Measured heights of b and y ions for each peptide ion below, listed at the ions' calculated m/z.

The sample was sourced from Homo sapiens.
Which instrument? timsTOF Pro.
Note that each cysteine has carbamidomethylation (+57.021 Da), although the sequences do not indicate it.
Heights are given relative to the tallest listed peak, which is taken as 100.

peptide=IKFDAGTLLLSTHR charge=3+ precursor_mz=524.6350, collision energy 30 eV
* 307.17 -> 37 y5++
* 367.20 -> 74 b7++
* 413.23 -> 59 y3+
* 420.26 -> 100 y7++
* 500.26 -> 54 y4+
* 613.34 -> 97 y5+
* 632.34 -> 42 b6+
* 726.43 -> 70 y6+
* 733.39 -> 55 b7+
* 839.51 -> 76 y7+
* 846.47 -> 51 b8+
* 940.56 -> 71 y8+
* 997.58 -> 56 y9+
* 1068.62 -> 80 y10+
* 1183.64 -> 60 y11+

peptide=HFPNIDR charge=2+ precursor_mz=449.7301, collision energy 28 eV
* 285.13 -> 16 b2+
* 403.23 -> 19 y3+
* 517.27 -> 18 y4+
* 614.33 -> 100 y5+
* 761.39 -> 28 y6+

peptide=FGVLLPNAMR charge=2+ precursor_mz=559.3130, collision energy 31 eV
* 304.17 -> 31 b3+
* 417.25 -> 56 b4+
* 491.24 -> 73 y4+
* 588.29 -> 100 y5+
* 701.38 -> 54 y6+
* 814.46 -> 81 y7+
* 913.53 -> 50 y8+
* 970.55 -> 68 y9+

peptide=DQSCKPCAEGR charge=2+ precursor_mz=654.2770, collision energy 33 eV
* 491.16 -> 53 b4+
* 689.30 -> 100 y6+
* 817.40 -> 43 y7+
* 876.33 -> 25 b7+
* 1064.46 -> 38 y9+

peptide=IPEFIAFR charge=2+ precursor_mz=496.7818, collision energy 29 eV
* 393.22 -> 54 y3+
* 506.31 -> 41 y4+
* 653.38 -> 74 y5+
* 782.42 -> 100 y6+
* 879.47 -> 67 y7+

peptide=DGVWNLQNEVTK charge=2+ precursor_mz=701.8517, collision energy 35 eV
* 272.12 -> 88 b3+
* 458.20 -> 73 b4+
* 476.27 -> 40 y4+
* 590.31 -> 99 y5+
* 685.33 -> 62 b6+
* 718.37 -> 85 y6+
* 831.46 -> 72 y7+
* 945.50 -> 100 y8+
* 1131.58 -> 85 y9+

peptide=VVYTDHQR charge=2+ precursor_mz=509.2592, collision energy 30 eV
* 440.24 -> 72 y3+
* 555.26 -> 58 y4+
* 656.31 -> 53 y5+
* 819.37 -> 100 y6+
* 918.44 -> 67 y7+

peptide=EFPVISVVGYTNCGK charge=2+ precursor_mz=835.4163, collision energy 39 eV
* 364.16 -> 46 y3+
* 579.26 -> 64 y5+
* 742.32 -> 91 y6+
* 799.34 -> 37 y7+
* 871.49 -> 66 b8+
* 898.41 -> 73 y8+
* 997.48 -> 56 y9+
* 1084.51 -> 100 y10+
* 1197.59 -> 60 y11+

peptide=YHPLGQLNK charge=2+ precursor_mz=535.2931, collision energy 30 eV
* 301.13 -> 38 b2+
* 374.24 -> 56 y3+
* 398.18 -> 67 b3+
* 559.32 -> 50 y5+
* 672.40 -> 55 y6+
* 696.35 -> 100 b6+
* 769.46 -> 37 y7+

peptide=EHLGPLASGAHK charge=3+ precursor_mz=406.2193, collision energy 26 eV
* 380.19 -> 36 b3+
* 437.21 -> 100 b4+
* 499.26 -> 64 y5+
* 534.27 -> 50 b5+
* 570.30 -> 92 y6+
* 647.35 -> 74 b6+
* 837.46 -> 70 y9+

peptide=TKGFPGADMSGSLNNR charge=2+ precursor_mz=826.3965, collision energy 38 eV
* 403.20 -> 87 y3+
* 603.32 -> 84 y5+
* 660.34 -> 100 y6+
* 905.42 -> 54 b9+
* 992.45 -> 81 b10+
* 1136.50 -> 90 b12+
* 1249.59 -> 35 b13+

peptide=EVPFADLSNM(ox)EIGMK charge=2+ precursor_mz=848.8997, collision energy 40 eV
* 229.12 -> 75 b2+
* 544.28 -> 100 b5+
* 659.30 -> 31 b6+
* 724.34 -> 72 y6+
* 772.39 -> 46 b7+
* 838.38 -> 52 y7+
* 859.42 -> 33 b8+
* 925.41 -> 49 y8+
* 1038.50 -> 53 y9+
* 1153.52 -> 76 y10+
* 1224.56 -> 25 y11+
* 1371.63 -> 65 y12+

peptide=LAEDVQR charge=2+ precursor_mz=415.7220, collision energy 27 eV
* 303.18 -> 19 y2+
* 314.17 -> 11 b3+
* 402.25 -> 44 y3+
* 517.27 -> 61 y4+
* 646.32 -> 100 y5+
* 717.35 -> 85 y6+

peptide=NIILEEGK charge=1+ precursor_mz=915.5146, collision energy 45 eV
* 333.18 -> 94 y3+
* 341.22 -> 64 b3+
* 454.30 -> 64 b4+
* 462.22 -> 40 y4+
* 575.30 -> 100 y5+
* 583.34 -> 5 b5+
* 688.39 -> 38 y6+
* 712.39 -> 37 b6+
* 769.41 -> 52 b7+
* 801.47 -> 57 y7+